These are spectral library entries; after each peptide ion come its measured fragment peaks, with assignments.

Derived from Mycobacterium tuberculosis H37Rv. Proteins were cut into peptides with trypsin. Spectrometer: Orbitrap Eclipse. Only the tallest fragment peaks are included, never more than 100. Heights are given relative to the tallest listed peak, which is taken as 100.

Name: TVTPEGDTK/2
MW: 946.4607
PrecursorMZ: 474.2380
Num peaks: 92
110.071 6
111.371 2
115.087 2
128.107 4
129.102 24 y1-H2O
130.086 7 y1-NH3
136.076 8
141.066 4
143.119 4
147.113 6 y1
155.082 2
158.092 3
159.076 3 int. EG-CO
171.114 5
173.091 3
173.129 100 a2
175.119 10
181.657 5
184.007 2
187.071 6 int. EG
190.065 5
201.034 10
201.124 33 b2
212.103 3
212.140 3
213.123 2
218.060 13
227.102 3 int. PE
230.150 3 y2-H2O
232.112 3
232.141 3
239.834 3
239.929 3
240.135 4
242.618 3
248.161 23 y2
258.146 6
259.319 3
265.119 5
293.115 4
302.173 8 b3
323.657 18 y6++
349.585 3
351.156 5
357.729 3
374.180 4 y7++
393.717 3
394.676 3
399.153 16 int. PEGD
420.212 12 y4
425.695 3
438.738 5
465.238 4 precursor-H2O++
466.225 3
468.899 6
482.256 7
484.230 5
493.209 10
494.206 4
500.202 14 int. PEGDT
501.248 6
504.268 3
516.710 7
517.220 4
517.774 10
531.245 4 y5-H2O
547.289 4
549.256 8 y5
552.229 16
555.269 5
564.247 17
583.293 7
601.766 4
628.299 5 y6-H2O
646.309 55 y6
646.421 3
654.334 7
673.297 18
675.405 3
682.307 3 b7-H2O
690.393 3
701.308 9
703.328 6
717.400 3
729.352 8 y7-H2O
747.358 59 y7
749.334 3
788.345 7
801.393 4
804.436 5
820.369 8
899.376 3
Certainty: firm, 99%

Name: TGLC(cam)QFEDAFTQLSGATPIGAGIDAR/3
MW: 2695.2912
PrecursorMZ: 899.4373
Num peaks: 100
120.081 14 immonium F
129.102 2
171.113 2 int. GL
173.129 3 int. LS-CO
175.118 7 y1
181.653 6
181.673 2
183.149 7 int. PI-CO
186.124 7
200.104 2
201.123 3 int. LS
211.145 2 int. PI
212.103 3 int. TQ-H2O
214.119 3
216.098 2 int. SGA
230.114 10 int. TQ
231.113 4
233.165 3
240.135 2
246.156 34 y2
254.150 2 b3-H2O
268.166 2 int. PIG
272.161 4 b3
289.095 4 int. C(cam)Q
311.174 3
313.189 2
317.147 3 int. SGAT
327.166 3 int. GATP
330.191 12
342.179 6
354.280 5
361.186 3 y3
413.216 10
417.179 3
432.194 4 b4
435.248 11 y9++
457.255 4
485.771 4 y10++
511.717 3
526.303 2
531.288 10 y5
546.217 2
560.250 6 b5
584.314 3 y6-H2O
585.258 3
602.331 5 y6
624.341 2
626.770 9
635.781 7
637.331 2
655.345 2
659.350 31 y7
679.327 4 a6
680.233 2
690.289 3 b6-NH3
693.302 2
699.807 2
707.319 5 b6
747.345 2
756.851 2
772.435 7 y8
788.455 2
818.366 2 b7-H2O
820.406 2
836.365 6 b7
852.463 4 y9-NH3
869.485 100 y9
890.466 4
901.530 4
902.555 2
926.502 4
931.440 2
933.387 3 b8-H2O
951.389 11 b8
970.532 24 y10
1004.423 8 b9-H2O
1007.512 2
1022.428 19 b9
1030.578 8
1041.564 8 y11
1053.506 2
1080.575 6 y12-H2O
1098.593 29 y12
1107.509 3
1143.667 8
1151.483 4 b10-H2O
1167.613 11 y13-H2O
1168.587 3 y13-NH3
1169.499 11 b10
1185.623 33 y13
1213.666 4
1252.533 6 b11-H2O
1270.553 4 b11
1272.706 11
1298.703 8 y14
1380.599 3 b12-H2O
1385.789 6
1398.618 2 b12
1399.639 2
1456.824 4
Certainty: firm, 99%

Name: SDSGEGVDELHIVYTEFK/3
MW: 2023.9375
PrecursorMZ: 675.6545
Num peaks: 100
110.071 7 immonium H
115.050 9
120.080 10 immonium F
129.102 42 y1-H2O
130.086 8 y1-NH3
131.081 7
133.043 10
136.076 6 immonium Y
143.118 38
145.060 9
147.113 14 y1
157.060 37
169.133 6
171.112 8
175.071 27 a2
175.119 10
185.129 7
187.071 8
203.066 46 b2
242.150 14
245.077 7
274.104 6 int. SGE
290.099 6 b3
294.181 33 y2
303.178 35
311.098 6
327.239 8
329.112 12 b4-H2O
331.129 7
355.234 8
370.211 8
397.212 7
402.192 7
405.215 6 y3-H2O
440.252 5
456.233 6
458.151 6 b5-H2O
483.292 11
518.778 13 y8++
519.258 18
524.268 10 y4
590.291 49
614.401 8
651.313 7
671.368 9
672.362 7
677.883 10
687.336 22 y5
697.354 20 y11++
703.376 16
726.371 6
743.444 6
744.437 8
746.896 10 y12++
755.431 6
755.932 14
762.902 6
764.397 8
775.401 34 y13++
775.901 38 y13++ isotope
785.867 16
786.393 36 y6
787.409 15
804.425 17
805.417 6
811.971 13
812.474 25
830.472 41
839.917 11 y14++
843.434 10
847.489 20
847.990 47
861.446 31
868.435 19 y15++
868.934 26 y15++ isotope
879.494 9
891.907 8
892.405 15
899.487 23 y7
911.453 8
911.948 20 y16++
912.449 25 y16++ isotope
919.484 7
924.408 6
927.502 31
928.007 100
944.492 11
950.522 20
962.492 26
963.480 8
964.516 6
1000.586 11
1036.547 31 y8
1037.535 23
1081.559 7
1082.539 6
1149.629 11 y9
1256.608 5
1393.707 11 y11
1394.688 8
Certainty: firm, 99%